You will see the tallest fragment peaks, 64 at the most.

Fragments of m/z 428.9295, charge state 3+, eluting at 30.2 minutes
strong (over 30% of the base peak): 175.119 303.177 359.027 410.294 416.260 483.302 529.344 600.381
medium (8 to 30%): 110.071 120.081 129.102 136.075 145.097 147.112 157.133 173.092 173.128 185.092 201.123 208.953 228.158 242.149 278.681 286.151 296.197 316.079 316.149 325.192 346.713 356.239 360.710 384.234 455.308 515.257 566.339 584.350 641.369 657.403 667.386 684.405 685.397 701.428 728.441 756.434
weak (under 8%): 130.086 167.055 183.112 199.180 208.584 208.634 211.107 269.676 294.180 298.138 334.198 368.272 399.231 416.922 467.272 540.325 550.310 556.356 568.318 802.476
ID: GRGLVTTAIIQR
ID confidence: almost certain
Monoisotopic mass: 1283.7674 Da
Error: -0.5 ppm
Bonds covered: 8 of 11
Protein's organism: Homo sapiens
Measured neutral mass: 1283.767 Da
Order taken from the database: G1-L4
Peak labels: 175.119 y1, 303.177 y2, 416.260 y3, 208.634 y3²⁺, 529.344 y4, 600.381 y5, 701.428 y6, 802.476 y7, 384.234 b4, 483.302 b5, 584.350 b6, 685.397 b7, 756.434 b8, 286.151 y2-NH3, 399.231 y3-NH3, 684.405 y6-NH3, 566.339 b6-H2O, 667.386 b7-H2O, 334.198 b7-H2O²⁺, 356.239 a4, 455.308 a5, 556.356 a6, 657.403 a7, 728.441 a8, 145.097 internal TA-CO, 173.092 internal TA, 173.128 internal VT-CO, 183.112 internal VT-H2O, 201.123 internal VT, 242.149 internal IQ

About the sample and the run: In terms of species, the sample is from Homo sapiens. Sample details: material: right atrium biopsy; clinical group: mitral valve regurgitation; fraction: 2. Protease used: trypsin. These are HCD spectra acquired on Q Exactive.